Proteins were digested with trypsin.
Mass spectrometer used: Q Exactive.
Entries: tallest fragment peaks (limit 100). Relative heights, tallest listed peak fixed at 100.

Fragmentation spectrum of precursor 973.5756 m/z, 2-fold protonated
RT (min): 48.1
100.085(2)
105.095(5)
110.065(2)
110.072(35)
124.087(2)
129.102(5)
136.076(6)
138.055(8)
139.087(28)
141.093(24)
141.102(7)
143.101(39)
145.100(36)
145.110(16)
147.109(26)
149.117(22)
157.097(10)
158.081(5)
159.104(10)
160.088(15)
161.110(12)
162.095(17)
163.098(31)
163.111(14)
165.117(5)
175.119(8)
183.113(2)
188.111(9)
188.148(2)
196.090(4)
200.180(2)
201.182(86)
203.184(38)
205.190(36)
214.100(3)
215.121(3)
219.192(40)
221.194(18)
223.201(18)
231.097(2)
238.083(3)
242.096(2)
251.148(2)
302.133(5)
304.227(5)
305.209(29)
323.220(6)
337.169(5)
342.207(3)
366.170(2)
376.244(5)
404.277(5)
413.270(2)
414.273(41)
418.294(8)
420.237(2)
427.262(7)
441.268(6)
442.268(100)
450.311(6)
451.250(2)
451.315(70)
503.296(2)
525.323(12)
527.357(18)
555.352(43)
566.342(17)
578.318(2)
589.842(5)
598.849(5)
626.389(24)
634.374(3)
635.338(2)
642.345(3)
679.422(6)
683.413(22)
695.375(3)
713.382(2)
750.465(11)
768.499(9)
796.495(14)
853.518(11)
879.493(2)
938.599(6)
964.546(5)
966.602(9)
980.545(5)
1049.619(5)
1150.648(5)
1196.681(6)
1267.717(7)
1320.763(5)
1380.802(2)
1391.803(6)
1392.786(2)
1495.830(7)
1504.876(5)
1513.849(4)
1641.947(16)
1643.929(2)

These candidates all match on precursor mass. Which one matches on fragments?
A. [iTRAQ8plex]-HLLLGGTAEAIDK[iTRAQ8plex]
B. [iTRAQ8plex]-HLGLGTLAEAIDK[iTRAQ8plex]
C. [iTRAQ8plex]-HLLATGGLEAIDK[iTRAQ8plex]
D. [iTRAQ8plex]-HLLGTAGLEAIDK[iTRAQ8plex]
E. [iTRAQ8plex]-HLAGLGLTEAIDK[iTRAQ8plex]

The answer is E, [iTRAQ8plex]-HLAGLGLTEAIDK[iTRAQ8plex]. b and y ions matched to peaks: 15 for A, 15 for B, 16 for C, 16 for D and 24 for E.

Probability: 99%
Identified fragments: y1+ (451.315); y2+ (566.342); y3+ (679.422); y4+ (750.465); y5+ (879.493); y6+ (980.545); y8+ (1150.648); y10+ (1320.763); y11+ (1391.803); y12+ (1504.876); b1+ (442.268); b2+ (555.352); b3+ (626.389); b4+ (683.413); b5+ (796.495); b6+ (853.518); b6++ (427.262); b7+ (966.602); b9+ (1196.681); b9++ (598.849); b10+ (1267.717); b10++ (634.374); b11+ (1380.802); b12+ (1495.830); b8-H2O+ (1049.619); b8-H2O++ (525.323); b9-H2O++ (589.842); a1+ (414.273); a2+ (527.357); a5+ (768.499); a7+ (938.599); internal TEA (302.133); imm(H) (110.072); intact tag (305.209)